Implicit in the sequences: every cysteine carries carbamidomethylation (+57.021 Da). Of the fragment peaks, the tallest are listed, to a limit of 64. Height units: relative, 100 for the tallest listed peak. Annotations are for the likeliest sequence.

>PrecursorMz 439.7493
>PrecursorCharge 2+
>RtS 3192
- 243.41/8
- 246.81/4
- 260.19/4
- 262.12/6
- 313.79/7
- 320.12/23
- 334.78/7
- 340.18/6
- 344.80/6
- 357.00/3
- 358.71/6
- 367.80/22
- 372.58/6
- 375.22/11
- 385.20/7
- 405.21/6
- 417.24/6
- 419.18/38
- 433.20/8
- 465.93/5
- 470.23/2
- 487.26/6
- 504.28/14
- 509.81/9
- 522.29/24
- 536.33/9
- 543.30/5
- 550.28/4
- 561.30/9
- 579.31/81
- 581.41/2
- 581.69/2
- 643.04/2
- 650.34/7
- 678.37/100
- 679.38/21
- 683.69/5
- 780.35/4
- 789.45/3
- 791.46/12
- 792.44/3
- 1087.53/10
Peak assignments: 260.19 -> y2, 375.22 -> y3, 522.29 -> y4, 579.31 -> y5, 678.37 -> y6, 791.46 -> y7, 504.28 -> b5, 561.30 -> y5-H2O, 417.24 -> internal-LVGF, 433.20 -> internal-GFDI
Match: SLVGFDIK
Probability correct: 0.99
Formula: C41H67N9O12
Calculated mass: 877.4909 Da
Precursor mass error: -7.8 ppm
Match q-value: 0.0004
Measured neutral mass: 877.484 Da
Order taken from the database: I7-K8

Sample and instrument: The protease used was trypsin. Mass spectrometer: timsTOF Pro.